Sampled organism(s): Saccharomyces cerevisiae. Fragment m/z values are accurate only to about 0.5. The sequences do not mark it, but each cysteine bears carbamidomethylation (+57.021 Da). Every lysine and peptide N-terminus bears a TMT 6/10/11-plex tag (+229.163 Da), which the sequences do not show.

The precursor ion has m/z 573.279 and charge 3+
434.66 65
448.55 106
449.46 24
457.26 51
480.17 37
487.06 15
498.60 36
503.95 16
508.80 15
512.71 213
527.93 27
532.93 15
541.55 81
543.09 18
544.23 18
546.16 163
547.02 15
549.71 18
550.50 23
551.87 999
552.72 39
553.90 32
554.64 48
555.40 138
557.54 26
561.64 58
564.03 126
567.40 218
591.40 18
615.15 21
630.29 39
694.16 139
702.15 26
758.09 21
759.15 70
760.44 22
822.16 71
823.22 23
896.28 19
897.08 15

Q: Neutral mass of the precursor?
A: It is 1716.815 Da, since (m/z − 1.00728) × 3 gives that value.

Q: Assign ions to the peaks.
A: 694.16 [y6]; 822.16 [y7 +Q]; 480.17 [y8(2+) +H]; 551.87 [y10(2+) +SG]; 615.15 [b4]; 702.15 [b5 +S]; 759.15 [b6 +G]; 448.55 [b7(2+) +H]; 512.71 [b8(2+) +Q]; 541.55 [b9(2+) +G]; 567.40 [prec-H2O(3+)]; 823.22 [y7 M+1]

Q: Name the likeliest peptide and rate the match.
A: SAVQSGHQGSNNM(+15.99)R (prob. 99%)

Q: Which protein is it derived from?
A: Glutamate decarboxylase (GAD1, Q04792), residues 36 to 49.